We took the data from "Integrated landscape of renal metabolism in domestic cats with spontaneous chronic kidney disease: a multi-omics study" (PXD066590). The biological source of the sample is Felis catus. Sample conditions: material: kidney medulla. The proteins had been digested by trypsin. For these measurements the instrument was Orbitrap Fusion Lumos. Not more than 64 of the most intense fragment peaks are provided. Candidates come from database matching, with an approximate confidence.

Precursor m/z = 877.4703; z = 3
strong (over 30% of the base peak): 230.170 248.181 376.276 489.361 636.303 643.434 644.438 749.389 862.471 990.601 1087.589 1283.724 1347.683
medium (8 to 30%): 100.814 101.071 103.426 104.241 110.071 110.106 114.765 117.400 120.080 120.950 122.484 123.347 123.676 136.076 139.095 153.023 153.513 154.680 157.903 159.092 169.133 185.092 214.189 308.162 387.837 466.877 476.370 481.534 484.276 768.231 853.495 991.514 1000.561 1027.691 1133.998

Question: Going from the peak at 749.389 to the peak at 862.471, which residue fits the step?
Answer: The step is 113.082; leucine or isoleucine (L/I) has residue mass 113.084 and matches it.

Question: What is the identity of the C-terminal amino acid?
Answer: K, that is, lysine.

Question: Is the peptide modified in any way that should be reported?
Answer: Yes; a TMT 6/10/11-plex tag on the N-terminus and a TMT 6/10/11-plex tag on K19.

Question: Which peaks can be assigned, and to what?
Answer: 376.276 = y1+, 489.361 = y2+, 853.495 = y5+, 1000.561 = y6+, 1087.589 = y7+, 1283.724 = y9+, 636.303 = b4+, 749.389 = b5+, 862.471 = b6+, 991.514 = b7+, 1347.683 = b10+, 484.276 = internal IIEQ, 101.071 = immonium Q, 120.080 = immonium F, 136.076 = immonium Y, 230.170 = tag ion

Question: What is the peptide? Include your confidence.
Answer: (tmt)-MGMSIIEQLDPVSFSNYLK(tmt) (confidence 99%)

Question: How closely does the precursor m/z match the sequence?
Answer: Computed m/z 877.4707, giving -0.4 ppm error.

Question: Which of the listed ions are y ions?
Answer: y1, y2, y5, y6, y7 and y9.